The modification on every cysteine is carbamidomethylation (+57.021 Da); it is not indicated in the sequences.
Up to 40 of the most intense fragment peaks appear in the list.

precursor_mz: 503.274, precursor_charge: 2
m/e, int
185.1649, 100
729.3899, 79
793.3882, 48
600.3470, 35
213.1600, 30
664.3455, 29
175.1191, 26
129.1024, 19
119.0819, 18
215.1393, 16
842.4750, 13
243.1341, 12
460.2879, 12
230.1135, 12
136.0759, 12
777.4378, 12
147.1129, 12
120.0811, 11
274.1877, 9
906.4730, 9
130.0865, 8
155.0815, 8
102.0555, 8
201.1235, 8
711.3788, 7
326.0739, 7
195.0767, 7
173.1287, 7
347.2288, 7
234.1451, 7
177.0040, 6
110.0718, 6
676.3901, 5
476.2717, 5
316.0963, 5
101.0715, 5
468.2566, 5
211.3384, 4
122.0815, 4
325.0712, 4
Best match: VLEGM(ox)SVVR (prob. 99%)
Theoretical neutral mass: 1004.5325 Da
Matched intensity: 67%
Backbone bonds with an ion: 6 of 8
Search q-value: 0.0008
Measured neutral mass: 1004.533 Da
Order not shown by the fragments: G4-M5, S6-V7
Interpreted peaks: 175.1191 -> y1 +R, 274.1877 -> y2 +V, 460.2879 -> y4 +SV, 664.3455 -> y6 +GM(ox), 793.3882 -> y7 +E, 906.4730 -> y8 +L, 213.1600 -> b2 +VL, 600.3470 -> y6-CH4SO, 729.3899 -> y7-CH4SO, 842.4750 -> y8-CH4SO, 185.1649 -> a2, 215.1393 -> LE-CO internal, 243.1341 -> LE internal, 102.0555 -> immonium E

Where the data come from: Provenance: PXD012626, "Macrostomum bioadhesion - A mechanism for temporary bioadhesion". The specimen is from Macrostomum lignano. Recorded for this sample: strain: DV1. Digestion protease: trypsin. Spectra from Q Exactive, fragmentation method HCD.